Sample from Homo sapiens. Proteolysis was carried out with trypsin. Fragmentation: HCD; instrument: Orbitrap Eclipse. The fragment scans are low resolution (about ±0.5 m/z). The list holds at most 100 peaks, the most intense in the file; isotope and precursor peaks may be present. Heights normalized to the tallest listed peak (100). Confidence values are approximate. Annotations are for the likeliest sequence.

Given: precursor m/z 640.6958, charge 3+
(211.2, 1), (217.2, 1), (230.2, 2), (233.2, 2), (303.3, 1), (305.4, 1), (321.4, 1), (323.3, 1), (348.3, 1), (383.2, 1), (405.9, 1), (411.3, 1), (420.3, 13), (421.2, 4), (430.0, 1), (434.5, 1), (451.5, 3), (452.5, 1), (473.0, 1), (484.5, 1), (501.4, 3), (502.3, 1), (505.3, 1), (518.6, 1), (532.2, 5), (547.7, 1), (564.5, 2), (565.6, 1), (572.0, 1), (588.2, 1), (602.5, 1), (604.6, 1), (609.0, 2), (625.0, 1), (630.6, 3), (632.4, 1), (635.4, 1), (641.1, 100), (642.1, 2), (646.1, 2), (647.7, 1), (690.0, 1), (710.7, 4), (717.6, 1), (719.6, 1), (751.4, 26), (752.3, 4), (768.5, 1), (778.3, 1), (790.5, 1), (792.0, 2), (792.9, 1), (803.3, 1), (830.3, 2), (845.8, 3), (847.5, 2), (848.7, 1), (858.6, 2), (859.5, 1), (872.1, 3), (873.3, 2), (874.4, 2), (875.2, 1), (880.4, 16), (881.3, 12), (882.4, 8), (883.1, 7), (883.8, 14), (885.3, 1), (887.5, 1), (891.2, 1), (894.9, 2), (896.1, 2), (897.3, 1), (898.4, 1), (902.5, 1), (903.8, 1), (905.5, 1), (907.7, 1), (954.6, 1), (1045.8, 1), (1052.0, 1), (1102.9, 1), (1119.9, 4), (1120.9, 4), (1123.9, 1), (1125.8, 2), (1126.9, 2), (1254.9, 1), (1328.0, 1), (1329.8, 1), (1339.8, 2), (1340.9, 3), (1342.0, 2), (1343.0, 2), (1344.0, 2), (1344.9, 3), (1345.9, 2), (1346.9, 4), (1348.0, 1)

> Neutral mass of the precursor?
1919.066 Da [(m/z − 1.00728) × 3].

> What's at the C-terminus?
Arginine (R)

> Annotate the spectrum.
y3: 501.4
y5++: 532.2
y9++: 751.4
b1: 420.3
b5: 858.6
b7++: 710.7
a3: 602.5
b1 isotope: 421.2
y3 isotope: 502.3
b5 isotope: 859.5

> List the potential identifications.
[+304.2071]-DPLIDK[+304.2071]EYYR [0.98]

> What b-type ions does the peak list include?
b1, b5 and b7.

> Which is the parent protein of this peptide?
Small ribosomal subunit protein uS7m (MRPS7, Q9Y2R9), residues 43 to 52.